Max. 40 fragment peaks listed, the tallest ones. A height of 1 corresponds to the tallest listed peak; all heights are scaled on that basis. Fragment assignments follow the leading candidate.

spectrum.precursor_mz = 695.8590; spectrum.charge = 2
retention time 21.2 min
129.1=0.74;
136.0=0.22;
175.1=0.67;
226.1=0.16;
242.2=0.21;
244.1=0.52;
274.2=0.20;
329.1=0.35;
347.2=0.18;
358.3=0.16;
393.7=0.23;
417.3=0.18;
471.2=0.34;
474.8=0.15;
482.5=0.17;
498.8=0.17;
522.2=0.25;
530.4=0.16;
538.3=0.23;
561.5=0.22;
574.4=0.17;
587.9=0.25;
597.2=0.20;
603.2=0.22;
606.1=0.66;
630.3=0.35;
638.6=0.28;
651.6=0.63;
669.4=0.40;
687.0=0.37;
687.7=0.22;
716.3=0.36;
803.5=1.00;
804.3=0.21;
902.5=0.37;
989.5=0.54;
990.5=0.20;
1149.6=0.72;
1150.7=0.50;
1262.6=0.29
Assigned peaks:
mz,ion
175.1,y1
242.2,b2
471.2,y4 or b4-H2O
687.0,p-H2O++
716.3,y7
803.5,y8
804.3,y8 13C
902.5,y9
989.5,y10
990.5,y10 13C
1149.6,y11
1150.7,y11 13C
1262.6,y12
Candidate peptides:
1. KLC(cam)SVSGSTPAQR 99%
Mods: carbamidomethylation on C3; Mass error: -0.0 ppm; Share of listed intensity explained: 43%; Bond coverage: 7 of 12; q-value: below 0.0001; Order not shown by the fragments: G7-Q12

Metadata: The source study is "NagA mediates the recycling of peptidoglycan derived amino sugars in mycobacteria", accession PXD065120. Origin (species): Mycolicibacterium smegmatis. Experimental condition: material: whole cells; medium: Middlebrook 7H9; time: mid-exponential phase (OD600 0.8); genotype: wild type. The digest was prepared with trypsin. The instrument was Orbitrap Fusion. Fragments were measured at unit resolution, so match them within 0.5 m/z.